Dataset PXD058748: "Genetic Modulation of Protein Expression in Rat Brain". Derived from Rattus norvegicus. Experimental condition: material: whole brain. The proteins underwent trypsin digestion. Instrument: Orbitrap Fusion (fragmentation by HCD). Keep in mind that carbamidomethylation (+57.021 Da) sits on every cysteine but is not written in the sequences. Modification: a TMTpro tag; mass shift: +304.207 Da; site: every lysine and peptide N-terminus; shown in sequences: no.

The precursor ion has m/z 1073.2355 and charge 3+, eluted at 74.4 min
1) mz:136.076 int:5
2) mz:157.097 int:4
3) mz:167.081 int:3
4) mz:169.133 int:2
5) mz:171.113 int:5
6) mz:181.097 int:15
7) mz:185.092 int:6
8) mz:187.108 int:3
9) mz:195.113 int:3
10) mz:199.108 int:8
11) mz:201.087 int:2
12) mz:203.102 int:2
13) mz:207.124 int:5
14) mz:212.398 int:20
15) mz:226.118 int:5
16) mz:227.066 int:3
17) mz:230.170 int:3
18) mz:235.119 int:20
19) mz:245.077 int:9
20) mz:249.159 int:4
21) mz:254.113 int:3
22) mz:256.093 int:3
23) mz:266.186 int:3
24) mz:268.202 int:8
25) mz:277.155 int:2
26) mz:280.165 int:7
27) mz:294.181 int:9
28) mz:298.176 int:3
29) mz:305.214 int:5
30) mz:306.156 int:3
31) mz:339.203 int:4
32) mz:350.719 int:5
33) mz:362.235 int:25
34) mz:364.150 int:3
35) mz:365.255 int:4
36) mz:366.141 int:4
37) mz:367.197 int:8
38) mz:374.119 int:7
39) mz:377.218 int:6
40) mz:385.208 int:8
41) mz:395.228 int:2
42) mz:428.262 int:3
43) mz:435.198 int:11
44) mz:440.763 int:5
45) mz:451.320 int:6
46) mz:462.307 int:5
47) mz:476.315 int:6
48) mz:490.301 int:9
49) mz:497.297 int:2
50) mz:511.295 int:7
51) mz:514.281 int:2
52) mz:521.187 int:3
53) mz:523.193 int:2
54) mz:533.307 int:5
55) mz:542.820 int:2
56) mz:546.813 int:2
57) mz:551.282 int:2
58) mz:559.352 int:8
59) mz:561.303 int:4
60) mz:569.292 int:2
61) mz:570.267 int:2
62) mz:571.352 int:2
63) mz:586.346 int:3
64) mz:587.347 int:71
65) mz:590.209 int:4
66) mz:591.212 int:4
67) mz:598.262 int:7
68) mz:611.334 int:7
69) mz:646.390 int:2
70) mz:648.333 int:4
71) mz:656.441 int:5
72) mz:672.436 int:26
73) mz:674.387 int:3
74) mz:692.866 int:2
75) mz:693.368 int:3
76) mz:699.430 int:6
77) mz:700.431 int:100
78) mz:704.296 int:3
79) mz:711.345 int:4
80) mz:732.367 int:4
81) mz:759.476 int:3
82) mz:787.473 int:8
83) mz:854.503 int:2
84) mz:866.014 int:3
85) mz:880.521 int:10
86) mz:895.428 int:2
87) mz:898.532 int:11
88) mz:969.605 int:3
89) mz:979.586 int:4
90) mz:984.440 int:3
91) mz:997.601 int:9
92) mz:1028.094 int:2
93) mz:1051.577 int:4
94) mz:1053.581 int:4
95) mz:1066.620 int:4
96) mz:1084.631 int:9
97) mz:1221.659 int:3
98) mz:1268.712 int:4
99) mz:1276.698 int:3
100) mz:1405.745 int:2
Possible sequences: {"GPQLPTVSPSPPVM[Oxidation]IPTVPHAEYIEGSP": "90%"}
PTMs: oxidation on M14; Elemental formula: C140[13C]7H230N32[15N]2O44S; Monoisotopic mass: 3216.6701 Da; Precursor error: +4.5 ppm; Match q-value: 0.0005; Protein match: Microtubule-associated protein 6 (Map6, Q63560); Species: Rattus norvegicus
Assigned peaks: 700.431 -> b4, 587.347 -> b3, 672.436 -> a4, 362.235 -> b1, 435.198 -> internal-PHAE, 898.532 -> b6, 880.521 -> b6-18, 997.601 -> b7, 1084.631 -> b8, 294.181 -> internal-PPV, 559.352 -> a3, 385.208 -> internal-PTVS, 598.262 -> internal-PHAEY, 280.165 -> internal-PTV-18, 185.092 -> y2-18, 305.214 -> whole tag, 136.076 -> imm Y, 1268.712 -> b10, 1066.620 -> b8-18, 711.345 -> internal-PHAEYI, 979.586 -> b7-18, 339.203 -> internal-PQL, 984.440 -> y9-18, 306.156 -> internal-PHA, 364.150 -> internal-AEY, 969.605 -> a7, 298.176 -> internal-PTV, 569.292 -> internal-PTVSPS, 395.228 -> internal-PTVP, 203.102 -> y2